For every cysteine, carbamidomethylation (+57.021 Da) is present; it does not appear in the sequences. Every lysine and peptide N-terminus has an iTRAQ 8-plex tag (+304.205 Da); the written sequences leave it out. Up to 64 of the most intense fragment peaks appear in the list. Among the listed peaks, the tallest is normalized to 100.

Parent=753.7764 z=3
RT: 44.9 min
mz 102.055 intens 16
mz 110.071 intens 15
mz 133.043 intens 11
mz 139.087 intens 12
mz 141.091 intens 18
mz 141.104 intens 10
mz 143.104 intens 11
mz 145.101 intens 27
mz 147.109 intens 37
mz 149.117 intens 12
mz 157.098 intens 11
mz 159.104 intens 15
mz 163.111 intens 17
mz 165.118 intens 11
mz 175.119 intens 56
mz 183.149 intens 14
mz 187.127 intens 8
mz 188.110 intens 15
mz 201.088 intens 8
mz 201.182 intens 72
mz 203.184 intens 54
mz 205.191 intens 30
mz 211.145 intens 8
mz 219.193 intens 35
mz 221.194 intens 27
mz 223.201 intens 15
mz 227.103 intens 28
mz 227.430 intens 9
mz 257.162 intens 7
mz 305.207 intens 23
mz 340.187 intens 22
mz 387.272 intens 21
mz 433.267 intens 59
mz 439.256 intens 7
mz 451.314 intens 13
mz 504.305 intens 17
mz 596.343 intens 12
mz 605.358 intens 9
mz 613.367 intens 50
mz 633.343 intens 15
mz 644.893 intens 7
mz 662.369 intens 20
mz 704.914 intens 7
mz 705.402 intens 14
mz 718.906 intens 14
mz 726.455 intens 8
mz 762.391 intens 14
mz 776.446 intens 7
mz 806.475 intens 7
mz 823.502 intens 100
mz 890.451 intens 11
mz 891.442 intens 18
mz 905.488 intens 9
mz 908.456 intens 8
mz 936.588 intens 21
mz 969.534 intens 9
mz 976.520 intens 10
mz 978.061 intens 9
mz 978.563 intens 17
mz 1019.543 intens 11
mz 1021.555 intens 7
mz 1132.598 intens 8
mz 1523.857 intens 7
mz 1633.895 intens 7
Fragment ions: 175.119 is y1+ +R, 387.272 is y3+ +LV, 613.367 is y5+ +PE, 726.455 is y6+ +L, 823.502 is y7+ +P, 936.588 is y8+ +L, 433.267 is b1+ +Q, 504.305 is b2+ +A, 633.343 is b3+ +E, 762.391 is b4+ +E, 891.442 is b5+ +E, 662.369 is b6++ +K, 718.906 is b7++ +L, 257.162 is y2-NH3+, 596.343 is y5-NH3+, 806.475 is y7-NH3+, 605.358 is a3+, 340.187 is internal-LPE, 439.256 is internal-PELV, 102.055 is imm E
Assignment: QAEEEKLPLPELVR [99%]
PTMs: only the fixed ones | Chemical formula: C87[13C]14H171N25[15N]2O30 | Theoretical neutral mass: 2258.3096 Da | Intensity explained: 41% | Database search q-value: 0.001 | Taxon: Capra hircus

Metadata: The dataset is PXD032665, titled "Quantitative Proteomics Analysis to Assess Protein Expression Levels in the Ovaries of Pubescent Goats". The sample comes from Capra hircus. Proteins were subjected to digestion with trypsin. Spectra were acquired on Q Exactive HF.